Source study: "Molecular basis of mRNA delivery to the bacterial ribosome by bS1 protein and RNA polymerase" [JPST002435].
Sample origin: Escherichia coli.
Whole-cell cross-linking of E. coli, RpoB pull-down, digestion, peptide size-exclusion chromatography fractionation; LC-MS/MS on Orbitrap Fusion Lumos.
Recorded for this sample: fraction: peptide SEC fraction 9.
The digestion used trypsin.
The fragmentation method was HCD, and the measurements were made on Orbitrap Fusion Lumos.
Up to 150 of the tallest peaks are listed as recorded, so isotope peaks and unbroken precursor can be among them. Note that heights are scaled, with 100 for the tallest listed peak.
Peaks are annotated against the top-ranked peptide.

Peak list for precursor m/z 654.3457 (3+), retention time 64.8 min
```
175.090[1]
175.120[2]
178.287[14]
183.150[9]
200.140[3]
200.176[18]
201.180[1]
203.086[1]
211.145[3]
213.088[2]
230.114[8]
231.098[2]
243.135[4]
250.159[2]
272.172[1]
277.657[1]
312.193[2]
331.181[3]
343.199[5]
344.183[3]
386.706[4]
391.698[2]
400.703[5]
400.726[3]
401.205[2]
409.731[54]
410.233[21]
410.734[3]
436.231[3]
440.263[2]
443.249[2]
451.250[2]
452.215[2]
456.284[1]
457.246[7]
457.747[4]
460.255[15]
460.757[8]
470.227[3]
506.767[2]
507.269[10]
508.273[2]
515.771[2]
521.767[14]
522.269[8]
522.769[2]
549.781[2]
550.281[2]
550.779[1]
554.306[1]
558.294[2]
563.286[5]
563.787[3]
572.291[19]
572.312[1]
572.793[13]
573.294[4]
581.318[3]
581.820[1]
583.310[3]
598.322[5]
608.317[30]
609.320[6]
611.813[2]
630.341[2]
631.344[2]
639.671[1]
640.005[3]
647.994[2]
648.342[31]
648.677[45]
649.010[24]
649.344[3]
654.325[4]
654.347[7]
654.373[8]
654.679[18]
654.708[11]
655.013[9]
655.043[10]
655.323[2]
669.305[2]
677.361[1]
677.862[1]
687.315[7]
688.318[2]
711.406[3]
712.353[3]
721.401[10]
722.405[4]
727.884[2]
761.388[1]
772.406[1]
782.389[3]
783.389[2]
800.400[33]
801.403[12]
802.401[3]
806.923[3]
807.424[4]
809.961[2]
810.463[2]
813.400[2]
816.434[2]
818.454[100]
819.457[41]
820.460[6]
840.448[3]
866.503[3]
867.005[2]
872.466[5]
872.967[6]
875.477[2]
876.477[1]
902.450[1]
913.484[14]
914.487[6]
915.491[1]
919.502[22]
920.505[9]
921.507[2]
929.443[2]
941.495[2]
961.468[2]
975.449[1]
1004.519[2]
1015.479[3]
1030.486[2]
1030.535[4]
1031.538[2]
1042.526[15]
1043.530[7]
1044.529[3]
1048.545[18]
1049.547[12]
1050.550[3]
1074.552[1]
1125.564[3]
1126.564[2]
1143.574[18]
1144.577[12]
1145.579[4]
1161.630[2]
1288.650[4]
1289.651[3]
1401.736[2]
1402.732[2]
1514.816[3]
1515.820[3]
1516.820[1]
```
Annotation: [(175.120, "y1+"), (436.231, "y3+"), (507.269, "y4+"), (608.317, "y5+"), (721.401, "y6+"), (818.454, "y7+"), (409.731, "y7++"), (919.502, "y8+"), (460.255, "y8++"), (1048.545, "y9+"), (1161.630, "y10+"), (581.318, "y10++"), (203.086, "b2+"), (331.181, "b3+"), (687.315, "b7+"), (800.400, "b8+"), (400.703, "b8++"), (913.484, "b9+"), (457.246, "b9++"), (1042.526, "b10+"), (521.767, "b10++"), (1143.574, "b11+"), (572.291, "b11++"), (677.361, "b13++"), (727.884, "b14++"), (400.726, "y7-H2O++"), (451.250, "y8-H2O++"), (1030.535, "y9-H2O+"), (515.771, "y9-H2O++"), (572.312, "y10-H2O++"), (1401.736, "y13-NH3+"), (806.923, "y15-H2O++"), (669.305, "b7-H2O+"), (782.389, "b8-H2O+"), (391.698, "b8-H2O++"), (1125.564, "b11-H2O+"), (563.286, "b11-H2O++"), (611.813, "b12-H2O++"), (175.090, "a2+"), (772.406, "a8+"), (648.342, "prec-H2O+++"), (648.677, "prec-NH3+++"), (654.347, "prec+++"), (183.150, "internal PI-CO"), (200.140, "internal AK"), (211.145, "internal PI"), (213.088, "internal PD"), (231.098, "internal ET"), (243.135, "internal IE"), (312.193, "internal TPI"), (344.183, "internal IET"), (443.249, "internal SIIE"), (470.227, "internal PDGSI"), (583.310, "internal PDGSII"), (401.205, "b8++ iso1"), (410.233, "y7++ iso1"), (410.734, "y7++ iso2"), (457.747, "b9++ iso1"), (460.757, "y8++ iso1"), (508.273, "y4+ iso1"), (522.269, "b10++ iso1"), (522.769, "b10++ iso2"), (563.787, "b11-H2O++ iso1"), (572.793, "b11++ iso1"), (573.294, "b11++ iso2"), (581.820, "y10++ iso1"), (609.320, "y5+ iso1"), (649.010, "prec-NH3+++ iso1"), (649.344, "prec-NH3+++ iso2"), (677.862, "b13++ iso1"), (688.318, "b7+ iso1"), (722.405, "y6+ iso1"), (783.389, "b8-H2O+ iso1"), (801.403, "b8+ iso1"), (802.401, "b8+ iso2"), (807.424, "y15-H2O++ iso1"), (819.457, "y7+ iso1"), (820.460, "y7+ iso2"), (914.487, "b9+ iso1"), (915.491, "b9+ iso2"), (920.505, "y8+ iso1"), (921.507, "y8+ iso2"), (1031.538, "y9-H2O+ iso1"), (1043.530, "b10+ iso1"), (1044.529, "b10+ iso2"), (1049.547, "y9+ iso1"), (1050.550, "y9+ iso2"), (1126.564, "b11-H2O+ iso1"), (1144.577, "b11+ iso1"), (1145.579, "b11+ iso2"), (1402.732, "y13-NH3+ iso1")]
Peptide call: MAKPDGSIIETPITANFR
Posterior probability: 99%
Elemental formula: C86H141N23O27S
Theoretical neutral mass: 1960.0088 Da
Mass error: +3.3 ppm
Share of listed intensity explained: 79%
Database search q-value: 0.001
From protein: DNA-directed RNA polymerase subunit beta' (rpoC, P0A8T8)
Location: 747-764
Neutral mass: 1960.015 Da